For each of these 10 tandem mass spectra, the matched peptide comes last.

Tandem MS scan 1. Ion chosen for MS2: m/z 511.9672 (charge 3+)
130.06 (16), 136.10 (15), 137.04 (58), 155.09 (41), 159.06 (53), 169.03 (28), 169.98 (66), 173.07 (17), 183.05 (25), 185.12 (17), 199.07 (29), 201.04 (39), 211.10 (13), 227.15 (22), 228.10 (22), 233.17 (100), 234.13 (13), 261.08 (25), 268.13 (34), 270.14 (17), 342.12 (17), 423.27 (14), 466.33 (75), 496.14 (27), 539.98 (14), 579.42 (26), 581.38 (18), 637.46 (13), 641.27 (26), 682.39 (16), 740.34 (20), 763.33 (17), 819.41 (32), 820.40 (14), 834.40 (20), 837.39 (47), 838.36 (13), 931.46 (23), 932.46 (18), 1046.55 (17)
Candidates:
1. FLVQNIHTLAELK[Label:13C(6)15N(2)]: 0.99
Molecular formula: C65[13C]6H116N16[15N]2O19
Matched intensity: 39%
Source protein: Ribosome biogenesis protein BRX1 homolog (BRIX1, Q8TDN6)
Position in protein: 141-153
Peak annotations: [(233.17, "a2"), (137.04, "y1-H2O"), (155.09, "y1"), (268.13, "y2"), (819.41, "y7"), (199.07, "y3²⁺"), (261.08, "b2"), (834.40, "b7-H2O"), (581.38, "y5"), (342.12, "b3-H2O or y6²⁺"), (1046.55, "y9"), (682.39, "y6"), (820.40, "y7+i"), (637.46, "y11²⁺")]

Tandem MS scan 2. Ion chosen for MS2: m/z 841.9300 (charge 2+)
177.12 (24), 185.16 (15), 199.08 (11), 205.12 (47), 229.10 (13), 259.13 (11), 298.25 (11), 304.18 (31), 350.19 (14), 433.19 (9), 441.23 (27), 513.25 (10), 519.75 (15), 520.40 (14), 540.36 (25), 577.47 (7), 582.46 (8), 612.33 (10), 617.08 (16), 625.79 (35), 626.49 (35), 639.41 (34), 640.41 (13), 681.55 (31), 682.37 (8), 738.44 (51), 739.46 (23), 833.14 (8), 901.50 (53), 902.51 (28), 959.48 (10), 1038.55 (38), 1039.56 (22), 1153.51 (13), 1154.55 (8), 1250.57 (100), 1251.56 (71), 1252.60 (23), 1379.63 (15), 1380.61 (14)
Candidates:
1. GFVEPDHYVVVGAQR[Label:13C(6)15N(4)]: 0.99
Molecular formula: C70[13C]6H113N17[15N]4O22
Matched intensity: 81%
Source protein: Transferrin receptor protein 1 (TFRC, P02786)
Position in protein: 395-409
Peak annotations: [(1250.57, "y11"), (1251.56, "y11+i"), (901.50, "y8"), (738.44, "y7"), (205.12, "b2"), (1038.55, "y9"), (625.79, "y11²⁺"), (639.41, "y6"), (304.18, "b3"), (681.55, "y12-H2O²⁺"), (902.51, "y8+i"), (441.23, "y4"), (540.36, "y5"), (177.12, "a2"), (739.46, "y7+i"), (1039.56, "y9+i"), (519.75, "y9²⁺"), (185.16, "y1"), (1379.63, "y12"), (1380.61, "y12+i"), (1153.51, "y10"), (640.41, "y6+i"), (513.25, "b5-NH3"), (433.19, "b4"), (1154.55, "y10+i"), (833.14, "p-H2O²⁺"), (577.47, "y10²⁺")]

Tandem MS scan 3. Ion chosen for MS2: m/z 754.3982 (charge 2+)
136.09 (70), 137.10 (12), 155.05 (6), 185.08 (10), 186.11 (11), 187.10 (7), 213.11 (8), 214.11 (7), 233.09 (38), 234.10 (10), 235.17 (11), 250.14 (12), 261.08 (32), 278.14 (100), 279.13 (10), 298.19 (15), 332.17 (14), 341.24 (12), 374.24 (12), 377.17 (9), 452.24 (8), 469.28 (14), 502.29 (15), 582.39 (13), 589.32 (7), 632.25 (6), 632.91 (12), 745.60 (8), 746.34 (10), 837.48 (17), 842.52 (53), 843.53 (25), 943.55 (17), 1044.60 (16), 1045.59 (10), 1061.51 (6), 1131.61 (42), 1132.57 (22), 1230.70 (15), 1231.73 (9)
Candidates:
1. YNVSTTPYLQSVK[Label:13C(6)15N(2)]: 0.99
Molecular formula: C62[13C]6H106N14[15N]2O22
Matched intensity: 58%
Source protein: Cytoskeleton-associated protein 2 (CKAP2, Q8WWK9)
Position in protein: 592-604
Peak annotations: [(278.14, "b2"), (842.52, "y7"), (1131.61, "y10"), (261.08, "b2-NH3"), (843.53, "y7+i"), (1132.57, "y10+i"), (943.55, "y8"), (1044.60, "y9"), (1230.70, "y11"), (469.28, "y4"), (582.39, "y5"), (250.14, "a2"), (341.24, "y3"), (1045.59, "y9+i"), (746.34, "b7-NH3"), (377.17, "b3"), (1231.73, "y11+i"), (452.24, "y4-NH3"), (155.05, "y1")]

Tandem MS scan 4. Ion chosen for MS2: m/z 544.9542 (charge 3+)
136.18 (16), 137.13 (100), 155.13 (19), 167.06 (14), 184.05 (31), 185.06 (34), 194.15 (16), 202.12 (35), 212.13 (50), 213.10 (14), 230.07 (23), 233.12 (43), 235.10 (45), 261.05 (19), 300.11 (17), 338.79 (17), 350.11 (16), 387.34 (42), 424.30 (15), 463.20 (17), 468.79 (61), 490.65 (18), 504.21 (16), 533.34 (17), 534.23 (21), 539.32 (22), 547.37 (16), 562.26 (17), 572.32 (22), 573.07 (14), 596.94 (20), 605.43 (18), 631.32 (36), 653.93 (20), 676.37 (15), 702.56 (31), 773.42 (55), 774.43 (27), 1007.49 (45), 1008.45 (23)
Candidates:
1. NDPYK[Label:13C(6)15N(2)]PHPHDLVGK[Label:13C(6)15N(2)]: 0.99
Molecular formula: C61[13C]12H109N17[15N]4O21
Matched intensity: 63%
Source protein: Proto-oncogene c-Rel (REL, Q04864)
Position in protein: 69-82
Peak annotations: [(137.13, "y1-H2O"), (468.79, "y12³⁺"), (773.42, "y7"), (212.13, "y2"), (1007.49, "y9"), (387.34, "y7²⁺"), (202.12, "a2"), (702.56, "y12²⁺"), (774.43, "y7+i"), (230.07, "b2"), (1008.45, "y9+i"), (539.32, "y5"), (572.32, "y10²⁺"), (653.93, "y11²⁺"), (155.13, "y1"), (605.43, "b10²⁺"), (338.79, "y6²⁺"), (504.21, "y9²⁺"), (194.15, "y2-H2O"), (136.18, "immonium Y"), (424.30, "y4"), (676.37, "y6")]

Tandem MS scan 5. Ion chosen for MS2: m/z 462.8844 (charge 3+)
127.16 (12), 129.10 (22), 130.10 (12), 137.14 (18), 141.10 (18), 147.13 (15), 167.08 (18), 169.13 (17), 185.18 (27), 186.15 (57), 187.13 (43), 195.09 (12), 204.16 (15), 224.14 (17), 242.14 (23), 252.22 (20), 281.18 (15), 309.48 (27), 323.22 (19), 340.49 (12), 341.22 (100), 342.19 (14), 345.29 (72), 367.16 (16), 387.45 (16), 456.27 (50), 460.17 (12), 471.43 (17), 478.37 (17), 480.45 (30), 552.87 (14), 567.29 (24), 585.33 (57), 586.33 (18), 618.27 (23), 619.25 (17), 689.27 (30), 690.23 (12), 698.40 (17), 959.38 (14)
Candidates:
1. AGGHHNDLEDVGR[Label:13C(6)15N(4)]: 0.99
Molecular formula: C49[13C]6H85N17[15N]4O21
Matched intensity: 58%
Source protein: Alanine--tRNA ligase, mitochondrial (AARS2, Q5JTZ9)
Position in protein: 111-123
Peak annotations: [(341.22, "y3"), (345.29, "b7²⁺"), (585.33, "y5"), (186.15, "b3"), (456.27, "y4"), (689.27, "b7"), (185.18, "y1"), (567.29, "y5-H2O"), (242.14, "y2"), (129.10, "b2"), (323.22, "b4"), (586.33, "y5+i"), (167.08, "y1-H2O"), (224.14, "y2-H2O"), (698.40, "y6"), (460.17, "b5"), (690.23, "b7+i")]

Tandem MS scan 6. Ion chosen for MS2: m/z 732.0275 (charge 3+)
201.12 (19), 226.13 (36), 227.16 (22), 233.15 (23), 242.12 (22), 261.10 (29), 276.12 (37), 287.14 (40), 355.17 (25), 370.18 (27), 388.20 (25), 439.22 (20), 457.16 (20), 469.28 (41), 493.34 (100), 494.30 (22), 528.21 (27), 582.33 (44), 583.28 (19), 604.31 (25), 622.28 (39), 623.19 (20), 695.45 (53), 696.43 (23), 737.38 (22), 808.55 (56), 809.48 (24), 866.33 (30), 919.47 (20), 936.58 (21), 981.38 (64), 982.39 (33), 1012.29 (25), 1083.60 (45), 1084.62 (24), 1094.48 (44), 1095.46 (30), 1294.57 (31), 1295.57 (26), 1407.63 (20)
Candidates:
1. MEMDDFNEVFQILLNTVK[Label:13C(6)15N(2)]: 0.99
Molecular formula: C91[13C]6H152N20[15N]2O31S2
Matched intensity: 44%
Source protein: Protein diaphanous homolog 1 (DIAPH1, O60610)
Position in protein: 385-402
Peak annotations: [(808.55, "y7"), (695.45, "y6"), (1083.60, "y9"), (582.33, "y5"), (469.28, "y4"), (622.28, "b5"), (866.33, "b7-NH3"), (261.10, "b2"), (355.17, "y3"), (1012.29, "b8"), (1084.62, "y9+i"), (809.48, "y7+i"), (233.15, "a2"), (696.43, "y6+i"), (936.58, "y8"), (919.47, "y8-NH3"), (623.19, "b5+i"), (583.28, "y5+i")]

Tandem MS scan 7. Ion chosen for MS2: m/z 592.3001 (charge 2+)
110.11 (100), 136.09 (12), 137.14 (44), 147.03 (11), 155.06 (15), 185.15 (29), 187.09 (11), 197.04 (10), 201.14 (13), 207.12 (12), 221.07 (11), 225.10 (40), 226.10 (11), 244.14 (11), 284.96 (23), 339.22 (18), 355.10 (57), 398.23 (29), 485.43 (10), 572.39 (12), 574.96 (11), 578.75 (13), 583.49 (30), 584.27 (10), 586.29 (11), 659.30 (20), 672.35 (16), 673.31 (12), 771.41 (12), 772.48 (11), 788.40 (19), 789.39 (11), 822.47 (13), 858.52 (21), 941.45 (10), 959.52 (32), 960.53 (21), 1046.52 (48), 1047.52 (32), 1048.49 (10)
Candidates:
1. HSTSVSSLAER[Label:13C(6)15N(4)]: 0.99
Molecular formula: C41[13C]6H80N12[15N]4O19
Matched intensity: 37%
Source protein: Anaphase-promoting complex subunit 1 (ANAPC1, Q9H1A4)
Position in protein: 919-929
Peak annotations: [(1046.52, "y10"), (225.10, "b2"), (959.52, "y9"), (1047.52, "y10+i"), (583.49, "p-H2O²⁺"), (185.15, "y1"), (960.53, "y9+i"), (858.52, "y8"), (672.35, "y6"), (207.12, "b2-H2O"), (771.41, "y7"), (197.04, "a2"), (941.45, "y9-H2O")]

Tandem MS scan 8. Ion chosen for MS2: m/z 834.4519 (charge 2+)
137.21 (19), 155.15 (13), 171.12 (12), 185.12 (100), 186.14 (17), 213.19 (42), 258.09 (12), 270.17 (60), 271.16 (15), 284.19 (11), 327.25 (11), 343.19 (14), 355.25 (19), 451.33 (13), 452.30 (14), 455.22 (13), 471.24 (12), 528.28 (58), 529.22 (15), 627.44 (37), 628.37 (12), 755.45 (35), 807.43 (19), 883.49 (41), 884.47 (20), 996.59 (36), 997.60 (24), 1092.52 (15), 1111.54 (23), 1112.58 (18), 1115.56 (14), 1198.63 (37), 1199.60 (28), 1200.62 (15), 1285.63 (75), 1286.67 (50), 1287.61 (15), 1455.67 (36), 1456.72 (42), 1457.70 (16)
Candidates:
1. VIGLSSDLQQVGGASAR[Label:13C(6)15N(4)]: 0.99
Molecular formula: C63[13C]6H120N18[15N]4O25
Matched intensity: 75%
Source protein: Eukaryotic translation initiation factor 3 subunit F (EIF3F, O00303)
Position in protein: 262-278
Peak annotations: [(185.12, "y1"), (1285.63, "y13"), (270.17, "b3"), (528.28, "y6"), (1286.67, "y13+i"), (213.19, "b2"), (883.49, "y9"), (627.44, "y7"), (1198.63, "y12"), (1455.67, "y15"), (996.59, "y10"), (755.45, "y8"), (1199.60, "y12+i"), (997.60, "y10+i"), (1111.54, "y11"), (884.47, "y9+i"), (355.25, "a4"), (1112.58, "y11+i"), (529.22, "y6+i"), (452.30, "b5-H2O"), (343.19, "y3"), (471.24, "y5"), (628.37, "y7+i")]

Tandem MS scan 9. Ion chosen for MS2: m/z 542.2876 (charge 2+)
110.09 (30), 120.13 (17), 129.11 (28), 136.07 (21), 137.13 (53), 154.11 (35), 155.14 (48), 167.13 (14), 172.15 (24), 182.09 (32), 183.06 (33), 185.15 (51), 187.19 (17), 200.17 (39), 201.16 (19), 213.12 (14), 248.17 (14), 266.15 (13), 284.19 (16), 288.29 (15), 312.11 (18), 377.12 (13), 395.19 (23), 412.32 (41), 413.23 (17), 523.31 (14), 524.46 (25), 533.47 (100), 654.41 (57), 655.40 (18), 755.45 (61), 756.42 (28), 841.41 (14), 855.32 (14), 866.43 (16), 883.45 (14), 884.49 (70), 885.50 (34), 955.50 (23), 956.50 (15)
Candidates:
1. QAETLEQVR[Label:13C(6)15N(4)]: 0.99
Molecular formula: C38[13C]6H76N10[15N]4O17
Matched intensity: 64%
Source protein: Rab GTPase-binding effector protein 2 (RABEP2, Q9H5N1)
Position in protein: 544-552
Peak annotations: [(533.47, "p-H2O²⁺"), (884.49, "y7"), (755.45, "y6"), (654.41, "y5"), (185.15, "y1"), (412.32, "y3"), (200.17, "b2"), (885.50, "y7+i"), (183.06, "b2-NH3"), (182.09, "b2-H2O"), (756.42, "y6+i"), (172.15, "a2"), (395.19, "y3-NH3"), (955.50, "y8"), (312.11, "b3-NH3"), (655.40, "y5+i"), (284.19, "y2"), (866.43, "y7-H2O"), (956.50, "y8+i"), (523.31, "y4-H2O"), (167.13, "y1-H2O"), (266.15, "y2-H2O")]

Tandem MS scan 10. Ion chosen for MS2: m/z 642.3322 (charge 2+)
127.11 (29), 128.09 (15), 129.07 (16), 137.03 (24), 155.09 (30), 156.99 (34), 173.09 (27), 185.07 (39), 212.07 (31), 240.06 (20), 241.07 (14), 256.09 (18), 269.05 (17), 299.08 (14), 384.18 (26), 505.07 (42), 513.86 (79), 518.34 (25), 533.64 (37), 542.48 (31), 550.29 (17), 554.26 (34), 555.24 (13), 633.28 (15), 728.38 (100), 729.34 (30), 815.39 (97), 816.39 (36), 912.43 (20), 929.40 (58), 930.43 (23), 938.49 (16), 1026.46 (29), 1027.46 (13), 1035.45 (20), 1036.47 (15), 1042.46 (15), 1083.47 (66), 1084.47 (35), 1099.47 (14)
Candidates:
1. VTGPNSSSGIQAR[Label:13C(6)15N(4)]: 0.99
Molecular formula: C45[13C]6H88N14[15N]4O20
Matched intensity: 67%
Source protein: FYN-binding protein 1 (FYB1, O15117)
Position in protein: 23-35
Peak annotations: [(728.38, "y7"), (815.39, "y8"), (513.86, "y10²⁺"), (1083.47, "y11"), (929.40, "y9"), (185.07, "y1"), (816.39, "y8+i"), (1084.47, "y11+i"), (554.26, "y5"), (542.48, "y11²⁺"), (729.34, "y7+i"), (1026.46, "y10"), (173.09, "a2"), (384.18, "y3"), (930.43, "y9+i"), (240.06, "b3-H2O"), (912.43, "y9-NH3"), (256.09, "y2"), (633.28, "p-H2O²⁺"), (1099.47, "b12"), (1027.46, "y10+i"), (555.24, "y5+i")]

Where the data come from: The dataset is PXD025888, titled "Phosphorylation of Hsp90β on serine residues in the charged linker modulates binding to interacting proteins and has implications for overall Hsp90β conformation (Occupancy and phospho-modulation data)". The analysed material came from Homo sapiens. Instrument used: Orbitrap Fusion. Fragments were measured at unit resolution, so match them within 0.5 m/z.